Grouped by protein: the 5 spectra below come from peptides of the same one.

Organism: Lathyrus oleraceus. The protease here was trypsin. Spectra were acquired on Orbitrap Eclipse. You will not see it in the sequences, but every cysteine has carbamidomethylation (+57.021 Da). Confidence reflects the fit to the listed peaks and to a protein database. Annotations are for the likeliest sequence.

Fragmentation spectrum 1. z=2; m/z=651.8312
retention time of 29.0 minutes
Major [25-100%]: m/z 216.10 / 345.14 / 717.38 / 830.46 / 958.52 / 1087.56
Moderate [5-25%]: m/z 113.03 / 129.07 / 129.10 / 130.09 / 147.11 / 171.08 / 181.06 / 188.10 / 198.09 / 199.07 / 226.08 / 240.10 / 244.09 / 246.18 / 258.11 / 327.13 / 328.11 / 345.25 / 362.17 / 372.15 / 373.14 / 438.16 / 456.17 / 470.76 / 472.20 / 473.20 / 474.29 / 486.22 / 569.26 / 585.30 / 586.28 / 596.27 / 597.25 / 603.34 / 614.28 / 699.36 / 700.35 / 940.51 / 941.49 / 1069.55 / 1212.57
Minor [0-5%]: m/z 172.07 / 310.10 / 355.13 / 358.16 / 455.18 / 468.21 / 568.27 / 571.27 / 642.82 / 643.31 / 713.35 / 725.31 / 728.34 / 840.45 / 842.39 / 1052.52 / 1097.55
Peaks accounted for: 147.11 = y1, 246.18 = y2, 345.25 = y3, 474.29 = y4, 603.34 = y5, 717.38 = y6, 830.46 = y7, 958.52 = y8, 1087.56 = y9, 216.10 = b2, 345.14 = b3, 473.20 = b4, 586.28 = b5, 129.10 = y1-H2O, 130.09 = y1-NH3, 699.36 = y6-H2O, 700.35 = y6-NH3, 940.51 = y8-H2O, 941.49 = y8-NH3, 470.76 = y8-H2O 2+, 1069.55 = y9-H2O, 198.09 = b2-H2O, 199.07 = b2-NH3, 327.13 = b3-H2O, 328.11 = b3-NH3, 455.18 = b4-H2O, 456.17 = b4-NH3, 568.27 = b5-H2O, 569.26 = b5-NH3, 188.10 = a2, 642.82 = precursor-H2O 2+, 643.31 = precursor-NH3 2+, 226.08 = int. NE-H2O, 240.10 = int. EQ-H2O, 244.09 = int. NE, 258.11 = int. EQ, 355.13 = int. NEE-H2O, 358.16 = int. EEV, 372.15 = int. NEQ, 373.14 = int. NEE, 472.20 = int. NEEV, 486.22 = int. INEE
Leading candidate: TNEQINEEVVK (0.99)

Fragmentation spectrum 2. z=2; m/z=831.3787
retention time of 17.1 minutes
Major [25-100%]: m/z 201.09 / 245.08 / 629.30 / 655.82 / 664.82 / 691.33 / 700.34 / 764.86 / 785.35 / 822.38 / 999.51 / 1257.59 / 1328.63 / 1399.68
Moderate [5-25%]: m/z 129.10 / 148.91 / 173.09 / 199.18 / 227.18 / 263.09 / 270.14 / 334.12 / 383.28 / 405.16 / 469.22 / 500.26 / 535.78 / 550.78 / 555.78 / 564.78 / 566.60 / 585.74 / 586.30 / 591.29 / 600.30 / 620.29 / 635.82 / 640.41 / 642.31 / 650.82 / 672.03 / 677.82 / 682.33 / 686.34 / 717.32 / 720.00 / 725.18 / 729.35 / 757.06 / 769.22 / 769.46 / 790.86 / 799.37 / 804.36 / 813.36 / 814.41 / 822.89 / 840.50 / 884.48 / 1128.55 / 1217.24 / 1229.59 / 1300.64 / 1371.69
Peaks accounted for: 263.09 = y2, 334.12 = y3, 405.16 = y4, 227.18 = b2, 383.28 = b3, 640.41 = b5, 769.46 = b6, 884.48 = b7, 999.51 = b8, 500.26 = b8 2+, 1128.55 = b9, 564.78 = b9 2+, 1257.59 = b10, 629.30 = b10 2+, 1328.63 = b11, 664.82 = b11 2+, 1399.68 = b12, 700.34 = b12 2+, 764.86 = b13 2+, 245.08 = y2-H2O, 555.78 = b9-H2O 2+, 620.29 = b10-H2O 2+, 655.82 = b11-H2O 2+, 691.33 = b12-H2O 2+, 199.18 = a2, 1300.64 = a11, 822.38 = precursor-H2O 2+, 173.09 = int. EA-CO, 201.09 = int. EA
Leading candidate: LLRKEEDDEEAAED (0.99)

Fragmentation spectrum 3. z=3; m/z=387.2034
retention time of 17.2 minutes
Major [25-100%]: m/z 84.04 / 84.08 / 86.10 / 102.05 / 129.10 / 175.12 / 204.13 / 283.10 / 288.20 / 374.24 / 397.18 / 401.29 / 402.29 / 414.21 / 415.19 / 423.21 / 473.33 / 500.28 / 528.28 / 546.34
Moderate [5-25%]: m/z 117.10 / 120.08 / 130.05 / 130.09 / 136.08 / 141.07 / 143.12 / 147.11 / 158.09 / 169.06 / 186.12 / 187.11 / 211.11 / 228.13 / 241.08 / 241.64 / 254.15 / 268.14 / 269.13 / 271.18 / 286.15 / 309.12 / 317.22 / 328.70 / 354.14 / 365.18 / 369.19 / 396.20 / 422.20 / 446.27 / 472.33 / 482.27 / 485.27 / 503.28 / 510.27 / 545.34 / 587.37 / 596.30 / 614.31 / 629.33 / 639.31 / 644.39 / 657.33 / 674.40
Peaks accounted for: 147.11 = y1, 204.13 = y2, 317.22 = y3, 374.24 = y4, 503.28 = y5, 286.15 = b2, 415.19 = b3, 528.28 = b4, 657.33 = b5, 129.10 = y1-H2O, 130.09 = y1-NH3, 186.12 = y2-H2O, 187.11 = y2-NH3, 485.27 = y5-H2O, 614.31 = y6-H2O, 268.14 = b2-H2O, 269.13 = b2-NH3, 397.18 = b3-H2O, 510.27 = b4-H2O, 639.31 = b5-H2O, 102.05 = a1, 500.28 = a4, 629.33 = a5, 228.13 = int. GIG, 84.04 = Imm-E-H2O, 84.08 = Imm-K-NH3, 86.10 = Imm-L/I
Leading candidate: EREIEEGIGK (0.99)

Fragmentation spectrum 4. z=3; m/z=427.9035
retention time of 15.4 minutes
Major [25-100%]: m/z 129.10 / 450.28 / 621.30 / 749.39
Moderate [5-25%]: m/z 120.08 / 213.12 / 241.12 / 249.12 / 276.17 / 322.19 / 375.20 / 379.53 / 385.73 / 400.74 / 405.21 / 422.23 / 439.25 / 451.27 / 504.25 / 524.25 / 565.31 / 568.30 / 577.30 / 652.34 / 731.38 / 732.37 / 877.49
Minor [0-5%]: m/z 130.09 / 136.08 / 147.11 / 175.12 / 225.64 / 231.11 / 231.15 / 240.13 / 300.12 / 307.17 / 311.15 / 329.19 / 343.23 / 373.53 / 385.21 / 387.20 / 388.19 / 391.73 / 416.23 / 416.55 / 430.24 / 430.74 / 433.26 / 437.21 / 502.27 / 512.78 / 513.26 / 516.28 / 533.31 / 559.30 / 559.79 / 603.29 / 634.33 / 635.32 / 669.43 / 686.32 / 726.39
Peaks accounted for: 147.11 = y1, 450.28 = y3, 225.64 = y3 2+, 565.31 = y4, 652.34 = y5, 749.39 = y6, 375.20 = y6 2+, 877.49 = y7, 439.25 = y7 2+, 512.78 = y8 2+, 577.30 = y9 2+, 385.21 = y9 3+, 405.21 = b3, 533.31 = b4, 568.30 = b9 2+, 129.10 = y1-H2O, 130.09 = y1-NH3, 433.26 = y3-NH3, 634.33 = y5-H2O, 635.32 = y5-NH3, 731.38 = y6-H2O, 732.37 = y6-NH3, 430.24 = y7-H2O 2+, 430.74 = y7-NH3 2+, 240.13 = b2-H2O, 241.12 = b2-NH3, 387.20 = b3-H2O, 388.19 = b3-NH3, 516.28 = b4-NH3, 307.17 = b5-NH3 2+, 559.30 = b9-H2O 2+, 559.79 = b9-NH3 2+, 422.23 = precursor-NH3 3+, 276.17 = int. FK, 300.12 = int. PSD, 502.27 = int. EFKP, 603.29 = int. PSDFR, 120.08 = Imm-F
Leading candidate: KEFKPSDFRK (0.99)

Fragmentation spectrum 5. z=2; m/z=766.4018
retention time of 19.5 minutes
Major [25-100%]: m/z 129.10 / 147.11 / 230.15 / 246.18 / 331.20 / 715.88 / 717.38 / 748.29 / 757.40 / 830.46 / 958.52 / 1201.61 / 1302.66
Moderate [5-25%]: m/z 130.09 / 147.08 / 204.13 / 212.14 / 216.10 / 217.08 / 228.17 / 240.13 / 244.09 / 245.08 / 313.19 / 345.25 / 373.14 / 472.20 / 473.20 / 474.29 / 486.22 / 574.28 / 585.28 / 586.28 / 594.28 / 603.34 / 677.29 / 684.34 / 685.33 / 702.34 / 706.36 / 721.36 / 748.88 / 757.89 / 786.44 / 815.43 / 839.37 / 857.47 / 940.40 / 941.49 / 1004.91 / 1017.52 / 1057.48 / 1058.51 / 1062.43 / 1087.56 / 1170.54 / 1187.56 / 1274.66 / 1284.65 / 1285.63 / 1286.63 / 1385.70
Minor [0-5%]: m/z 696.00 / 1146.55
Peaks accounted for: 147.11 = y1, 246.18 = y2, 345.25 = y3, 474.29 = y4, 603.34 = y5, 717.38 = y6, 830.46 = y7, 958.52 = y8, 1087.56 = y9, 1201.61 = y10, 1302.66 = y11, 715.88 = y12 2+, 230.15 = b2, 331.20 = b3, 574.28 = b5, 702.34 = b6, 815.43 = b7, 1058.51 = b9, 1187.56 = b10, 594.28 = b10 2+, 1286.63 = b11, 1385.70 = b12, 129.10 = y1-H2O, 130.09 = y1-NH3, 228.17 = y2-H2O, 1284.65 = y11-H2O, 1285.63 = y11-NH3, 212.14 = b2-H2O, 313.19 = b3-H2O, 684.34 = b6-H2O, 1170.54 = b10-NH3, 757.40 = precursor-H2O 2+, 757.89 = precursor-NH3 2+, 216.10 = int. TN, 244.09 = int. NE, 373.14 = int. NEE, 472.20 = int. NEEV, 473.20 = int. TNEQ, 486.22 = int. INEE
Leading candidate: TKTNEQINEEVVK (0.99)

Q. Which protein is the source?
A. Large ribosomal subunit protein uL29c (KIW84_071468, A0A9D4ZW27, Pisum sativum).

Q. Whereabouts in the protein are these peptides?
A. TKTNEQINEEVVK (65-77), TNEQINEEVVK (67-77), KEFKPSDFRK (93-102), EREIEEGIGK (116-125), LLRKEEDDEEAAED (153-166).

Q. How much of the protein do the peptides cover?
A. 47 of 166 residues covered (28%).